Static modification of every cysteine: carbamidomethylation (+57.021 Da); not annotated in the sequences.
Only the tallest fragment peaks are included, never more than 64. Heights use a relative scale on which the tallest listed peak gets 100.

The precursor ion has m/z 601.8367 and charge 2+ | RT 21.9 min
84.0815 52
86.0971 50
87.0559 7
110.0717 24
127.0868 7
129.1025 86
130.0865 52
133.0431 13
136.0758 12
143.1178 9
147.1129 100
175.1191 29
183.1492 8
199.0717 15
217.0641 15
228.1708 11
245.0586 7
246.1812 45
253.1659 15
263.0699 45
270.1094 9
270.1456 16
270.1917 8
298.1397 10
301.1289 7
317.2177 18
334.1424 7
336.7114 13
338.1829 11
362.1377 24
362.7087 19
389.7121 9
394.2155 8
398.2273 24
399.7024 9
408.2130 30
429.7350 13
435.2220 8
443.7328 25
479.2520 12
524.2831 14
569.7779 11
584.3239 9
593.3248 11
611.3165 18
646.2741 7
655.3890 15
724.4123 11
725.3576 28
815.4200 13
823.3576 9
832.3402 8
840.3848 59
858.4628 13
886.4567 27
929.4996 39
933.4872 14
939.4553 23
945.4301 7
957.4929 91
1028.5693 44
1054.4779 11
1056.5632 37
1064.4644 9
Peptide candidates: {"LRGTLNCAAVK": "99%"}
Mods: only the fixed ones | Chemical formula: C50H91N17O15S | Precursor mass error: -1.1 ppm | Matched intensity: 60% | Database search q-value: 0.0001 | Measured neutral mass: 1201.659 Da | Order taken from the database: L1-R2, G3-N6
Ion assignments:
- Imm-K-17, 84.08
- Imm-L/I, 86.10
- Imm-N, 87.06
- y1-18, 129.10
- y1-17, 130.09
- Imm-C(cam), 133.04
- y1, 147.11
- y2-18, 228.17
- y2, 246.18
- b2-17, 253.17
- b2, 270.19
- y3, 317.22
- b7-17(2+), 399.70
- b7(2+), 408.21
- b8-17(2+), 435.22
- b8(2+), 443.73
- b9(2+), 479.25
- precursor-17(2+), 593.32
- b6, 655.39
- b7, 815.42
- a8, 858.46
- b8, 886.46
- a9, 929.50
- y9, 933.49
- b9, 957.49
- a10, 1028.57
- b10, 1056.56

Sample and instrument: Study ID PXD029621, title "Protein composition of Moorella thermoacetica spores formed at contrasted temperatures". Sample from Moorella thermoacetica ATCC 39073. The sample: strain: ATCC 39073; material: spores; treatment: sporulation at 55 °C; medium: meat liver agar; extract: total spore protein extract. Proteolysis: trypsin. Mass spectrometer: Exactive Plus. Fragmentation method: HCD.